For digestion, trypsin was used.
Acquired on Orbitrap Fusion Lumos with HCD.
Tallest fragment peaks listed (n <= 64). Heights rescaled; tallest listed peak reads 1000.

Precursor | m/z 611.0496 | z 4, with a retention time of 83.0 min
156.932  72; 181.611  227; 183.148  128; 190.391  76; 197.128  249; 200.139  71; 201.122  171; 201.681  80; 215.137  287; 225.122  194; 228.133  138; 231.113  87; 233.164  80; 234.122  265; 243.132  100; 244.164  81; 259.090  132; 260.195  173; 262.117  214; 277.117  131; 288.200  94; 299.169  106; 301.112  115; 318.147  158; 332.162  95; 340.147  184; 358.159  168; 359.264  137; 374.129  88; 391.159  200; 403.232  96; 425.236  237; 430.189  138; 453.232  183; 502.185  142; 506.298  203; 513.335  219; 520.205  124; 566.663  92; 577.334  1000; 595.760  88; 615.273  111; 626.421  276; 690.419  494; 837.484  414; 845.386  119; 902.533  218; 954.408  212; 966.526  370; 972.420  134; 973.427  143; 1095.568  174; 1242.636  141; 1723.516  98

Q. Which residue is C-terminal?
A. Lysine, symbol K.

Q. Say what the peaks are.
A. 577.334 y5; 690.419 y6; 837.484 y7; 966.526 y8; 215.137 a2; 626.421 y6-CH4SO; 234.122 int NF-CO; 513.335 y5-CH4SO; 902.533 y8-CH4SO; 262.117 int NF; 954.408 b9-H2O; 506.298 y4; 391.159 int NFE; 225.122 b2-H2O; 340.147 b3-H2O; 453.232 b4-H2O; 1095.568 y9; 260.195 y2; 358.159 b3; 318.147 int AM(ox)V; 973.427 b9 iso1; 1242.636 y10; 430.189 int DINS; 228.133 int IN; 359.264 y3; 972.420 b9; 259.090 int EE; 277.117 int FE; 301.112 int DNA; 299.169 int NAI; 243.132 b2; 332.162 int LAM(ox); 200.139 int IN-CO

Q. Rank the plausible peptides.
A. ELDINSDNAINFEEFLAM(ox)VIK
Estimated confidence: 99%
Alternatives: nothing close

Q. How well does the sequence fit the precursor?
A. By calculation the m/z is 611.0531, which means an error of -5.7 ppm.

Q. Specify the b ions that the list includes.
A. b2, b3 and b9.